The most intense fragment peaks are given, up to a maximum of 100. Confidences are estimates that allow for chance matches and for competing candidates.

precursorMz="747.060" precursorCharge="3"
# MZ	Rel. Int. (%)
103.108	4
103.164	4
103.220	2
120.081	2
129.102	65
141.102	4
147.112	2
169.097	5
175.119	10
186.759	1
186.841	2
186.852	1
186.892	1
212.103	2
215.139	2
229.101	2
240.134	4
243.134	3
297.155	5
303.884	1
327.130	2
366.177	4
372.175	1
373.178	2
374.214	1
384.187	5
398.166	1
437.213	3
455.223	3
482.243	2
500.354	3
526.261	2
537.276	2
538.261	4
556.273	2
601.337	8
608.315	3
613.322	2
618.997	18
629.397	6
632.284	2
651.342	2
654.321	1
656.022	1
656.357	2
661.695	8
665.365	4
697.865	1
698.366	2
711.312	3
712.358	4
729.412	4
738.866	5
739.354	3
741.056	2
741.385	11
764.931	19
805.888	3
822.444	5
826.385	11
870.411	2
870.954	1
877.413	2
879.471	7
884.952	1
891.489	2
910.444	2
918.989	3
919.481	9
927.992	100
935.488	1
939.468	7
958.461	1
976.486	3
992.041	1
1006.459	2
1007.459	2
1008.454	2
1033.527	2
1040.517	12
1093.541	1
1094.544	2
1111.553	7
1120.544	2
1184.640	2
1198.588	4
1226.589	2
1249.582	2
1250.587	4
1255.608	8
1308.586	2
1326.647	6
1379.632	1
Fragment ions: 175.119 y1 +R | 500.354 y4 +VLI | 629.397 y5 +E | 891.489 y7 +FD | 601.337 y10^2+ +PGR | 665.365 y11^2+ +Q | 729.412 y12^2+ +K | 764.931 y13^2+ +A | 822.444 y14^2+ +D | 879.471 y15^2+ +N | 927.992 y16^2+ +P | 618.997 y16^3+ | 992.041 y17^2+ +K | 661.695 y17^3+ | 482.243 b4 | 711.312 b6 +ND | 910.444 b8 +AK | 805.888 b14^2+ | 870.411 b15^2+ +E | 976.486 b17^2+ +VL | 1184.640 y10-NH3 | 656.357 y11-H2O^2+ | 870.954 y15-NH3^2+ | 918.989 y16-H2O^2+ | 919.481 y16-NH3^2+ | 229.101 a2 | 741.056 prec-H2O^3+ | 741.385 prec-NH3^3+ | 212.103 internal PN | 327.130 internal PND | 398.166 internal PNDA | 455.223 internal KPND | 526.261 internal PNDAK | 654.321 internal PNDAKQ | 120.081 immonium F
Putative peptide: C[Pyro-carbamidomethyl]IKPNDAKQPGRFDEVLIR, 75%
Measured neutral mass: 2238.158 Da

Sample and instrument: This one is from Homo sapiens. Recorded for this sample: material: right atrium biopsy; clinical group: mitral valve regurgitation; fraction: 8. Peptides were generated by digestion with trypsin. Which instrument and fragmentation? Q Exactive and HCD.